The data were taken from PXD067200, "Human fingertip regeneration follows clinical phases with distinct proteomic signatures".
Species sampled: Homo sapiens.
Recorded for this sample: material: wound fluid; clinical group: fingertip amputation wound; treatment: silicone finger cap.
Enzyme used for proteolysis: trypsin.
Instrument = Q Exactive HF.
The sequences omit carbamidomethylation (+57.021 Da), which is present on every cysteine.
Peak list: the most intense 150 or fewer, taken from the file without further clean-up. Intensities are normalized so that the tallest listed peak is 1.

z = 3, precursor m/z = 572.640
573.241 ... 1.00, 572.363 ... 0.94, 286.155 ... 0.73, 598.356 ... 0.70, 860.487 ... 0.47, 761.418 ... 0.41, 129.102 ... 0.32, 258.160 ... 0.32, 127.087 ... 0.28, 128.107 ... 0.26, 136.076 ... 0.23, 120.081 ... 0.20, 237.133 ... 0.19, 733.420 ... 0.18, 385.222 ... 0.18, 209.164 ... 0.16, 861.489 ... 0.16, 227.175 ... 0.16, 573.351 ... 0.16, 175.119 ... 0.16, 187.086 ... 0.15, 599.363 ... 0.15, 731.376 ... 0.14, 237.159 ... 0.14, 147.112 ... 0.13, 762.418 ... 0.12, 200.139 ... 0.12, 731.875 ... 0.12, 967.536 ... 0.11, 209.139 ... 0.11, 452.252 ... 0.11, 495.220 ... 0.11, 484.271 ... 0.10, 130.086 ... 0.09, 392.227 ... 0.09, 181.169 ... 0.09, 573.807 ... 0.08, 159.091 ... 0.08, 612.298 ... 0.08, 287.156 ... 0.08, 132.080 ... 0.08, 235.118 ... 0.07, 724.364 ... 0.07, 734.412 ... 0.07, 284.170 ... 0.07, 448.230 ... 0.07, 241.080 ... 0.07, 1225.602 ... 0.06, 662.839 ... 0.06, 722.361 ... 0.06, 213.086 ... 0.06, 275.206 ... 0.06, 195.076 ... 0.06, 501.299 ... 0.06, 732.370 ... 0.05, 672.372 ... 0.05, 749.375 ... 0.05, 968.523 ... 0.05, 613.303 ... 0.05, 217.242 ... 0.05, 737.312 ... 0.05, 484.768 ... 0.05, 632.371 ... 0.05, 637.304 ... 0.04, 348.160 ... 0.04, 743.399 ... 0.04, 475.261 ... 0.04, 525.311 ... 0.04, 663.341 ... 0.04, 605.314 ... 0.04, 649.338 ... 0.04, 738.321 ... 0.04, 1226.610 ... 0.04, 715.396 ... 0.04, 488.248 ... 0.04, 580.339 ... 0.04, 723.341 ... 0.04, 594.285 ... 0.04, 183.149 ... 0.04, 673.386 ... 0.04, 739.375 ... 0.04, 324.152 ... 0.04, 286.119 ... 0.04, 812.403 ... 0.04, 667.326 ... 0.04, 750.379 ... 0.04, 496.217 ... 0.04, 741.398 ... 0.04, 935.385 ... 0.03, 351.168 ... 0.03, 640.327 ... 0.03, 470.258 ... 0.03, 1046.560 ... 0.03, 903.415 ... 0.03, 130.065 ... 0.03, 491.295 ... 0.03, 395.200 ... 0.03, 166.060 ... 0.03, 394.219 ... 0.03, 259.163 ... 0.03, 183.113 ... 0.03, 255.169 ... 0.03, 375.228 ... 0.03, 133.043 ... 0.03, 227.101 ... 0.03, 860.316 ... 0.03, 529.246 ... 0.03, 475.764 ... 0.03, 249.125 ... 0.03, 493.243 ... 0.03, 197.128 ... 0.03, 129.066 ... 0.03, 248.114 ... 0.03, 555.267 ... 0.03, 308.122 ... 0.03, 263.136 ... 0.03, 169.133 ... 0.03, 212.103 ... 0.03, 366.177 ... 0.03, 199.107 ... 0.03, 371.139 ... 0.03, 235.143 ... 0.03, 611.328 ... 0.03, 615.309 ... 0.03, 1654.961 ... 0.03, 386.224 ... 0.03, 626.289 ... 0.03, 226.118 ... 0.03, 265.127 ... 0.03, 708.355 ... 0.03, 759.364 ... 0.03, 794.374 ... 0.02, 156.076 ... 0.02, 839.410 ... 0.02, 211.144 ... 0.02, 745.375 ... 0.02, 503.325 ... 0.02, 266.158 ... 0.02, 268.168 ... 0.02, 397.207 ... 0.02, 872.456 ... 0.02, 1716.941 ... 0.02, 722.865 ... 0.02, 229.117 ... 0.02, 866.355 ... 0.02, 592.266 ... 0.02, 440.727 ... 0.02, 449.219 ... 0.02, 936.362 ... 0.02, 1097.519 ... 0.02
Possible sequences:
* (+42.01)-LVHVEEPHTETVRK, 75%
Fragment matches: 147.112 y1; 503.325 y4; 632.371 y5; 733.420 y6; 967.536 y8; 484.271 y8++; 1225.602 y10; 662.839 y11++; 731.376 y12++; 255.169 b2; 392.227 b3; 491.295 b4; 749.375 b6; 129.102 y1-H2O; 130.086 y1-NH3; 715.396 y6-H2O; 475.261 y8-H2O++; 722.361 y12-H2O++; 237.159 b2-H2O; 128.107 a1; 227.175 a2; 475.764 y8-H2O++ 13C; 484.768 y8++ 13C; 663.341 y11++ 13C; 722.865 y12-H2O++ 13C; 731.875 y12++ 13C; 732.370 y12++ 13C2; 750.379 b6 13C; 1226.610 y10 13C